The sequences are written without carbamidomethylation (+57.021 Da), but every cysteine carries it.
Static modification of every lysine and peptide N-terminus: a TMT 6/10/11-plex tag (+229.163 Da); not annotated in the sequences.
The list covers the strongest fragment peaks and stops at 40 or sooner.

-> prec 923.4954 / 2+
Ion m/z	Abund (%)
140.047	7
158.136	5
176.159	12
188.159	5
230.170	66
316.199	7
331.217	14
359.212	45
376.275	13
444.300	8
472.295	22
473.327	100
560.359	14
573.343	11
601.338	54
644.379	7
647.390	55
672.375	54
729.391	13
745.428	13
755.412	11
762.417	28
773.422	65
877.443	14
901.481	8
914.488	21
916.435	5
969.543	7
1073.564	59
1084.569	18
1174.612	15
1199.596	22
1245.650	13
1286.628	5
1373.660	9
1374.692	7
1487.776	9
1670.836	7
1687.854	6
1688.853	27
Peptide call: ELEATPVDDSSPK
Reliability: confident
Modifications: only the fixed ones | Monoisotopic mass: 1844.9773 Da | Share of listed intensity explained: 88% | Backbone bonds with an ion: 11 of 12 | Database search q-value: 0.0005 | Protein match: Peptidyl-prolyl cis-trans isomerase D (NEMVEDRAFT_v1g103092, A7S3C4) | Protein positions: 161-173 | Organism: Nematostella vectensis | Residues whose order the peaks leave open: P6-V7
Annotated peaks: 376.275 is y1+, 473.327 is y2+, 560.359 is y3+, 647.390 is y4+, 762.417 is y5+, 877.443 is y6+, 1073.564 is y8+, 1174.612 is y9+, 1245.650 is y10+, 1374.692 is y11+, 1487.776 is y12+, 359.212 is b1+, 472.295 is b2+, 601.338 is b3+, 672.375 is b4+, 773.422 is b5+, 969.543 is b7+, 1084.569 is b8+, 1199.596 is b9+, 1286.628 is b10+, 1373.660 is b11+, 755.412 is b5-H2O+, 331.217 is a1+, 444.300 is a2+, 573.343 is a3+, 644.379 is a4+, 745.428 is a5+, 914.488 is prec-H2O++, 230.170 is intact tag

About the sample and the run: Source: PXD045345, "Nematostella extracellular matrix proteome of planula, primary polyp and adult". This one is from Nematostella vectensis. The sample: material: decellularized mesoglea (extracellular matrix). Digestion was done with trypsin. Tandem mass spectra were obtained on Q Exactive.